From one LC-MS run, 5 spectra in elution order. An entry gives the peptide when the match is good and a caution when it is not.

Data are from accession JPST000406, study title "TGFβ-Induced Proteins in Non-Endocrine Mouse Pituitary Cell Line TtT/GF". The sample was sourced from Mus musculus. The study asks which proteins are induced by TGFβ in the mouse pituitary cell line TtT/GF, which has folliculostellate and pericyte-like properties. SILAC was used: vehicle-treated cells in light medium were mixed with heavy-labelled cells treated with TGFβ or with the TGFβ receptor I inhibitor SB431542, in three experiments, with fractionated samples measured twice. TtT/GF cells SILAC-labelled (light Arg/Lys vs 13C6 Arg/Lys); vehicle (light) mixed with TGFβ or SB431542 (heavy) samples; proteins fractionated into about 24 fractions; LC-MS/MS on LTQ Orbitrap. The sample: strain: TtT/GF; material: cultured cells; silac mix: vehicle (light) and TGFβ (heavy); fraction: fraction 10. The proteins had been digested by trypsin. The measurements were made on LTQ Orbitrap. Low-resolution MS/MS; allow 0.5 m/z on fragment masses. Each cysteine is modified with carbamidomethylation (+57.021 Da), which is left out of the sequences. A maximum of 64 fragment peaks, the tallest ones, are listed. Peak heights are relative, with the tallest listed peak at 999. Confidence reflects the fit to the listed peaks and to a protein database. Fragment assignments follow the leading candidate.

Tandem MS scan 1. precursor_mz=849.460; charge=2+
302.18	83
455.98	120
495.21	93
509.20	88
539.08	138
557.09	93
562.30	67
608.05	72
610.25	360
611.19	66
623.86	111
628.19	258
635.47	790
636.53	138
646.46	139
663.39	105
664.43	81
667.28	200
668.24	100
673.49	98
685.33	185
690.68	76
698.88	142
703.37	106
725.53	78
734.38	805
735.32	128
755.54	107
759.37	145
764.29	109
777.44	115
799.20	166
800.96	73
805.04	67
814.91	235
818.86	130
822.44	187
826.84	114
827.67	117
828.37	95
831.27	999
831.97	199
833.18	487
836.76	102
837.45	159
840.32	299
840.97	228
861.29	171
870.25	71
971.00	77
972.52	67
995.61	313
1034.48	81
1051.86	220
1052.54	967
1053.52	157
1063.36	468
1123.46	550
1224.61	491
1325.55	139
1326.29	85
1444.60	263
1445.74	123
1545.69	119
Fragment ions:
635.47 → y6
764.29 → y7 +E
861.29 → y8 +P
995.61 → y9 +K[Label:13C(6)]
1052.54 → y10 +G
1123.46 → y11 +A
562.30 → y11++
1224.61 → y12 +T
1325.55 → y13 +T
663.39 → y13++
698.88 → y14++ +A
734.38 → y15++ +A
302.18 → b3 +TEA
646.46 → b7
703.37 → b8 +G
837.45 → b9 +K[Label:13C(6)]
1063.36 → b11 +PE
673.49 → b14++ +PNA
1444.60 → b15 +V
1545.69 → b16 +T
1034.48 → y10-H2O
725.53 → y15-H2O++
455.98 → b5-H2O
557.09 → b6-H2O
628.19 → b7-H2O
685.33 → b8-H2O
840.32 → prec-H2O++
636.53 → y6 M+1
1053.52 → y10 M+1
1445.74 → b15 M+1
Proposed peptide: TEAATTAGK[Label:13C(6)]PEPNAVTK[Label:13C(6)] (0.99)
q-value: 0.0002; Measured neutral mass: 1696.905 Da; Order not shown by the fragments: T1-E2, P12-A14

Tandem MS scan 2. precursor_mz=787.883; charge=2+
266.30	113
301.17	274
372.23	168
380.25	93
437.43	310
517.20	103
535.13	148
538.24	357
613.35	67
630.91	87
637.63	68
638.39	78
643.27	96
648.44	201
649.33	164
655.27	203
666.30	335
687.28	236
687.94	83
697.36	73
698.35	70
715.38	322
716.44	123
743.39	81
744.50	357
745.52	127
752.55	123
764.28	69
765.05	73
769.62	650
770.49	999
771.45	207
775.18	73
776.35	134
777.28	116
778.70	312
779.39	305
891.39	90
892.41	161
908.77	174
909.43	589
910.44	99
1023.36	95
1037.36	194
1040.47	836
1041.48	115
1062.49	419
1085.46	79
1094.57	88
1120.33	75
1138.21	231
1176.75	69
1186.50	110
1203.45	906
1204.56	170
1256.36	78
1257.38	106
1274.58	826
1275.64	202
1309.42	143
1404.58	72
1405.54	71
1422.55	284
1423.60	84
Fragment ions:
266.30 → y2 +LK[Label:13C(6)]
380.25 → y3 +N
437.43 → y4 +G
538.24 → y5 +T
909.43 → y8 +DQQ
1040.47 → y9 +M
1203.45 → y10 +Y
1274.58 → y11 +A
637.63 → y11++
687.28 → y12++ +V
301.17 → b3 +NSV
372.23 → b4 +A
535.13 → b5 +Y
1037.36 → b9
1138.21 → b10 +T
1309.42 → b12 +GN
1422.55 → b13 +L
776.35 → y7-H2O
1023.36 → y9-NH3
1186.50 → y10-NH3
517.20 → b5-H2O
764.28 → b7-NH3
1120.33 → b10-H2O
1404.58 → b13-H2O
638.39 → a6
648.44 → b6-H2O or y6-H2O
666.30 → b6 or y6
891.39 → b8-H2O or y8-H2O
892.41 → y8-NH3 or b8-NH3
778.70 → prec-H2O++
910.44 → y8 M+1
1041.48 → y9 M+1
1204.56 → y10 M+1
1275.64 → y11 M+1
1423.60 → b13 M+1
Proposed peptide: NSVAYMDQQTGNLK[Label:13C(6)] (0.99)
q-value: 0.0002; Measured neutral mass: 1573.751 Da; Order not shown by the fragments: N1-S2, D7-Q9

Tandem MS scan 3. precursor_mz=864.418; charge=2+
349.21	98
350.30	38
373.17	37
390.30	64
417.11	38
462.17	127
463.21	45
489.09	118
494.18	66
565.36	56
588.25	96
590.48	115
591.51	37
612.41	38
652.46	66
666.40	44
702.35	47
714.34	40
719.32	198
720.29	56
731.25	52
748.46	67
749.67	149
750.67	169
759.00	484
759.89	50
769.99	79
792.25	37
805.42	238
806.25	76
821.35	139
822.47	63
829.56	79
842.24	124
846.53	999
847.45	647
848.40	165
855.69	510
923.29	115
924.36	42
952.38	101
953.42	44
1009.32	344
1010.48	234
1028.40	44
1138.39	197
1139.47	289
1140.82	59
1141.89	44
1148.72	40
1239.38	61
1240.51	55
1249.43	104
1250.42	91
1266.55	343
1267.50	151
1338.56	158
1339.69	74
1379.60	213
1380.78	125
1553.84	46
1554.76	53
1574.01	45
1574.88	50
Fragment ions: no ion series assigned
Proposed peptide: no confident match
Measured neutral mass: 1726.821 Da

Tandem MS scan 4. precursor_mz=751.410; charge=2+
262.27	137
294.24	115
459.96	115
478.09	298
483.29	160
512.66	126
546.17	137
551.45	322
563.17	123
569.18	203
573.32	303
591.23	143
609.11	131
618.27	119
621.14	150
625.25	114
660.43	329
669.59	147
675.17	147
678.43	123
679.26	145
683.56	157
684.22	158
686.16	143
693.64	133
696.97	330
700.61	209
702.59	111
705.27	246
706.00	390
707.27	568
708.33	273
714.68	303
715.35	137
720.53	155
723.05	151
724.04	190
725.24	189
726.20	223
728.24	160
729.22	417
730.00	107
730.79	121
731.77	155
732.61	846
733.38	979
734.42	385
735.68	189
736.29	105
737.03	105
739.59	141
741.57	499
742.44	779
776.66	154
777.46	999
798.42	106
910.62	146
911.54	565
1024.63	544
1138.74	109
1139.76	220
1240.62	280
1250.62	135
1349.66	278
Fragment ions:
551.45 → y4
777.46 → y6 +PE
911.54 → y7 +K[Label:13C(6)]
1024.63 → y8 +I
1139.76 → y9 +D
1240.62 → y10 +T
621.14 → y10++
478.09 → b4
591.23 → b5 +I
1250.62 → b10
1349.66 → b11 +V
707.27 → b6-H2O
563.17 → a5
742.44 → prec-H2O++
Proposed peptide: TCTDIK[Label:13C(6)]PEWLVK[Label:13C(6)] (0.99)
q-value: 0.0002; Measured neutral mass: 1500.805 Da; Order not shown by the fragments: T1-C2, P7-E8, W9-L10

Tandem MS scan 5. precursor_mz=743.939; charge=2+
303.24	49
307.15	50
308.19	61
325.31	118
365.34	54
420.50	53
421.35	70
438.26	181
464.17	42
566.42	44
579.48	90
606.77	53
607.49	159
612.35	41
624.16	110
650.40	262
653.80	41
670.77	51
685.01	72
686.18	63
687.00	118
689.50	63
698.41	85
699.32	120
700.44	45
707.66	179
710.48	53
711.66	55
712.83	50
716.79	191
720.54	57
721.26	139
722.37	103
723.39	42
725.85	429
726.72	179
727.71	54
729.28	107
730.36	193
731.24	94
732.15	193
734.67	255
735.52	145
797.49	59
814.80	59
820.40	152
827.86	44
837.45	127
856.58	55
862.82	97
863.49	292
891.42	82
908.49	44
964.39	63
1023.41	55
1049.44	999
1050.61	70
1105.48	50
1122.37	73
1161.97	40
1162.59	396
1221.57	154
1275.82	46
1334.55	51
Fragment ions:
365.34 → y3 +VIK[Label:13C(6)]
464.17 → y4 +V
579.48 → y5 +D
650.40 → y6 +A
863.49 → y8 +NV
1049.44 → y9 +W
1162.59 → y10 +L
1275.82 → y11 +I
687.00 → y12++ +P
325.31 → b3 +NPI
438.26 → b4 +L
624.16 → b5 +W
837.45 → b7 +NV
908.49 → b8 +A
1023.41 → b9 +D
1122.37 → b10 +V
1221.57 → b11 +V
1334.55 → b12 +I
307.15 → b3-H2O
308.19 → b3-NH3
421.35 → b4-NH3
720.54 → b6-H2O
721.26 → b6-NH3
820.40 → b7-NH3
891.42 → b8-NH3
1105.48 → b10-NH3
734.67 → prec-H2O++
1050.61 → y9 M+1
Proposed peptide: NPILWNVADVVIK[Label:13C(6)] (0.99)
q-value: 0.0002; Measured neutral mass: 1485.863 Da; Order not shown by the fragments: N6-V7